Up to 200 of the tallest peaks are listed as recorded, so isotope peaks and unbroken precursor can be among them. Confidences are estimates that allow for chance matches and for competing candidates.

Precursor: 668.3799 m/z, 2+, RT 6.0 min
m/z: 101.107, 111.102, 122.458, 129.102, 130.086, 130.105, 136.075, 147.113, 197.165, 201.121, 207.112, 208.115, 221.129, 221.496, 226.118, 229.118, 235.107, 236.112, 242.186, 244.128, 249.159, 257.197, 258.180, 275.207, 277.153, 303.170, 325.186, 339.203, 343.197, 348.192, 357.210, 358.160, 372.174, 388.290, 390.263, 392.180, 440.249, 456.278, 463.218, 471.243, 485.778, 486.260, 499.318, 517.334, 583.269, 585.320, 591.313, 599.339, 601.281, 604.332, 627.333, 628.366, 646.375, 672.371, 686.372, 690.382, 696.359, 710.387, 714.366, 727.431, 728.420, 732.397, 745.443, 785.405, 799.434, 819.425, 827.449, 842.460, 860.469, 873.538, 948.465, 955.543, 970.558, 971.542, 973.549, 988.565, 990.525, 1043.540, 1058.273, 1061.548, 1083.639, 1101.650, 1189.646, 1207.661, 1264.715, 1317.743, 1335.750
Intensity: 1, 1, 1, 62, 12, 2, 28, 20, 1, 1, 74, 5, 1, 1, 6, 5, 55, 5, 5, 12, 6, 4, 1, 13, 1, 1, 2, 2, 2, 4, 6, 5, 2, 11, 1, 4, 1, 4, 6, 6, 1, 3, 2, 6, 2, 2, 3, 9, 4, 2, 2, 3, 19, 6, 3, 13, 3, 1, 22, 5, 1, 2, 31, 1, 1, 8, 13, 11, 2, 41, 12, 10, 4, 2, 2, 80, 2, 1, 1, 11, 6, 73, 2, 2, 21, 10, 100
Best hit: AYIDKVEELKK, 0.99
Modified residues: none; Chemical formula: C61H102N14O19; Calculated monoisotopic mass: 1334.7446 Da; Precursor mass error: +0.5 ppm; Share of listed intensity explained: 87%
Marked peaks: 1335.750 precursor; 988.565 y8; 207.112 a2; 1101.650 y9; 129.102 y1-18; 235.107 b2; 873.538 y7; 745.443 y6; 136.075 immonium Y; 1264.715 y10; 147.113 y1; 646.375 y5; 275.207 y2; 690.382 b6; 130.086 y1-17; 244.128 int(DK); 948.465 b8; 1061.548 b9; 388.290 y3; 819.425 b7; 463.218 b4; 357.210 int(IDK); 471.243 int(VEEL); 672.371 b6-18; 517.334 y4; 1083.639 y9-18; 249.159 int(YI-28); 358.160 int(VEE); 229.118 int(ID); 236.112 b2 isotope; 727.431 y6-18; 208.115 a2 isotope; 242.186 int(LK); 392.180 int(YID); 970.558 y8-18; 257.197 y2-18; 456.278 int(IDKV); 348.192 b3; 591.313 b5; 628.366 y5-18; 1189.646 b10; 343.197 int(DKV); 499.318 y4-18; 372.174 int(EEL); 971.542 y8-17; 130.105 y1-18 isotope; 1043.540 b9-18; 258.180 y2-17; 277.153 int(YI); 101.107 immonium K; 728.420 y6-17; 201.121 int(ID-28); 485.778 y8-18^2

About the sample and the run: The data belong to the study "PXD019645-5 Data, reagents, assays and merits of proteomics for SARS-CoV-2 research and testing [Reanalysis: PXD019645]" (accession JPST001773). The protein sample was treated with trypsin for digestion. Spectrometer: Orbitrap Fusion Lumos.